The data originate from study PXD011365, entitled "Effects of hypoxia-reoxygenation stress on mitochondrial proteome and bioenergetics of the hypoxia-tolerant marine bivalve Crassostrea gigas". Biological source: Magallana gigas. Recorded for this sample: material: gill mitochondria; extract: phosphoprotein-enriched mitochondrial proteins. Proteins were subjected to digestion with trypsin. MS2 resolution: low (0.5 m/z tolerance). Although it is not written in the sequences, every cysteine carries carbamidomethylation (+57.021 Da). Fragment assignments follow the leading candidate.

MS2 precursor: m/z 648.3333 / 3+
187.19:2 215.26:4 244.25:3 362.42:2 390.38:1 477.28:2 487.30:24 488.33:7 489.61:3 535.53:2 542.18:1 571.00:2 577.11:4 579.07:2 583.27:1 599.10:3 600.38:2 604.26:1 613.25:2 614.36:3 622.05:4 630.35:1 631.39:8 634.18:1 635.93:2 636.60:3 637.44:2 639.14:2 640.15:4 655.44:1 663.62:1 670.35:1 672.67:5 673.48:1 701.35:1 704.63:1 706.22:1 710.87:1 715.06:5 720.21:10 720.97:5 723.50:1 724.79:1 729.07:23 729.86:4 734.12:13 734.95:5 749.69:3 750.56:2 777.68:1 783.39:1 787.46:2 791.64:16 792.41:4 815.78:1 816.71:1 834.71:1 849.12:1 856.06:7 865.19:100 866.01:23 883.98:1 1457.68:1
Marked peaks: 487.30 -> y4; 244.25 -> y4^2; 600.38 -> y5; 734.12 -> y13^2; 489.61 -> y13^3; 791.64 -> y14^2; 865.19 -> y15^2; 577.11 -> y15^3; 215.26 -> b2; 362.42 -> b3; 477.28 -> b4; 787.46 -> b7; 622.05 -> b11^2; 672.67 -> b12^2; 729.07 -> b13^2; 856.06 -> y15-H2O^2; 720.21 -> b13-H2O^2 or b13-NH3^2; 488.33 -> y4 13C
What it could be:
#1 TLFDPVNPDKDTLPSQR (prob. 0.99)
Mods: none; Bond coverage: 7 of 16; Residues whose order the peaks leave open: T1-L2, P5-N7, P8-D11, P14-R17